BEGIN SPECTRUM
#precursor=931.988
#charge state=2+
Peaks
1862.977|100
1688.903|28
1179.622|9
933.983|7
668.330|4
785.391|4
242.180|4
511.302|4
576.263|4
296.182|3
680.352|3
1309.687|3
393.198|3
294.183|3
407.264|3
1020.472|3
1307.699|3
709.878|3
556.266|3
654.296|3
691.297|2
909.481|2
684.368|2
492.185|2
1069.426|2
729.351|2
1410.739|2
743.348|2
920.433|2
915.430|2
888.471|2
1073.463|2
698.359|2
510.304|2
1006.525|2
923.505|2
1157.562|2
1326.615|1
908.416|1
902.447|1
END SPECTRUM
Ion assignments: y2 (294.183); y3 (407.264); y10 (1179.622); y11 (1307.699); y15 (1688.903); y16 2+ (888.471); b6 (556.266); b7 (684.368); b9 (909.481); b15 2+ (785.391); y12-NH3 2+ (709.878); b13-NH3 (1326.615); prec (1862.977); PGVQK internal (510.304)
Best match: SSPGVQKPQDMTSLLFK [highly likely]
Mods: none
Formula: C82H135N21O26S
Monoisotopic mass: 1861.9608 Da
Intensity explained: 70%

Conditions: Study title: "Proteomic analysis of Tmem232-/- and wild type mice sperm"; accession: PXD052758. Sampled organism(s): Mus musculus. Sample conditions: material: sperm from caudal epididymis; time: 8 weeks old; multiplexed genotypes: Tmem232 knockout and wild type. Digestion protease: trypsin. Instrument = timsTOF Pro. Fragments with a clear isotope pattern were recalculated as singly charged ions.